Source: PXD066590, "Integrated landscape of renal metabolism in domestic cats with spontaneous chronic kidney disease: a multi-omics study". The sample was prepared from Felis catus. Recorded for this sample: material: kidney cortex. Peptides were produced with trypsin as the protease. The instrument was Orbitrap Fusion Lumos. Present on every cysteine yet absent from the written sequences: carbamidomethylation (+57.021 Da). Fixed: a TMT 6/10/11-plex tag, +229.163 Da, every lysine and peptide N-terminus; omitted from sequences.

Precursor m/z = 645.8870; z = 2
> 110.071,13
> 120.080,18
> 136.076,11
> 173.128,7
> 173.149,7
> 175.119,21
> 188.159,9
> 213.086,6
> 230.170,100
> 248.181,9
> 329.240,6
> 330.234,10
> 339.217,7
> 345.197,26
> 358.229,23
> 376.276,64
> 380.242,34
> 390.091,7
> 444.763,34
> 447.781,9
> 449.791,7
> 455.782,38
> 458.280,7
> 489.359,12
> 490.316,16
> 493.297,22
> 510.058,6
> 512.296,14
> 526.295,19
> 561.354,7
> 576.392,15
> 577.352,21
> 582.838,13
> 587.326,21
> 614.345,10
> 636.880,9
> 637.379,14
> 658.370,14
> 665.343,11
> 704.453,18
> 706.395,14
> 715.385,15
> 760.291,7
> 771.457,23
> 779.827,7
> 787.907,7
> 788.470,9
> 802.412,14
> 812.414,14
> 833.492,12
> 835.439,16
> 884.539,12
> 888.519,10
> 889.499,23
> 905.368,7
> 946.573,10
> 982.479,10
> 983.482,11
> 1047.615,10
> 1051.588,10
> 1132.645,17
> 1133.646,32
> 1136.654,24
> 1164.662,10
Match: DLEQSIK 0.40; or DIEQSIK 0.40; or DIEQSLK 0.15
I/L variants: identical fragment masses.
Peaks accounted for, assuming the first:
376.276 y1
489.359 y2
576.392 y3
704.453 y4
833.492 y5
946.573 y6
345.197 b1
458.280 b2
587.326 b3
715.385 b4
802.412 b5
636.880 prec-H2O++
637.379 prec-NH3++
230.170 cleaved tag